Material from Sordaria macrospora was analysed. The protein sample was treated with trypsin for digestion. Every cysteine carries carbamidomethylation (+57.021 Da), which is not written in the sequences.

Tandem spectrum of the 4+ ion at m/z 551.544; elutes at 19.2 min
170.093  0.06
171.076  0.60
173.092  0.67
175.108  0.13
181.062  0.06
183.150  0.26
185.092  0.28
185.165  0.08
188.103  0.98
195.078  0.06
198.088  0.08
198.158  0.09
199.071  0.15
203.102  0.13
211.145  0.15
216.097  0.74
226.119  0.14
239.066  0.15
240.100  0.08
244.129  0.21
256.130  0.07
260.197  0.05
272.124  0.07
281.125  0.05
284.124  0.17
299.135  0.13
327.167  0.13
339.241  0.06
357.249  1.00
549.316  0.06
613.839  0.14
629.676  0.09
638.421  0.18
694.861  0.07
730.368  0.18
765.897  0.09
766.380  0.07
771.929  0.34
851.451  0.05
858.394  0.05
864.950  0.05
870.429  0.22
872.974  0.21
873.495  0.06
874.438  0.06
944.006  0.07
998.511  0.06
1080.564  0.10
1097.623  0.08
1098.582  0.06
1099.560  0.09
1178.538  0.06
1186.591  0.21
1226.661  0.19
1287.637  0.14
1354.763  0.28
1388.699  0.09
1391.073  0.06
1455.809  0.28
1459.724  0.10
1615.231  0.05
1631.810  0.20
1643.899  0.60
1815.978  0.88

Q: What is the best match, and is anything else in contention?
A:
1. NTTAATTSTKEESSRPAIPIK (near certain, 99%)

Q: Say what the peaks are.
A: y3 at 357.249; a2 at 188.103; y17 at 1815.978; b2 at 216.097; TA internal at 173.092; y15 at 1643.899; y14^2 at 771.929; y13 at 1455.809; TT-H2O internal at 185.092; y12 at 1354.763; IP-CO internal at 183.150; TAA internal at 244.129; y16^2 at 872.974; y11 at 1226.661; y6 at 638.421; IP internal at 211.145; b2-NH3 at 199.071; TAA-H2O internal at 226.119; y11^2 at 613.839; TT-CO internal at 175.108; b3-H2O at 299.135; TT internal at 203.102; y18^3 at 629.676; y10 at 1097.623; b2-H2O at 198.088; y18^2 at 944.006; y10^2 at 549.316; y3-H2O at 339.241; y2 at 260.197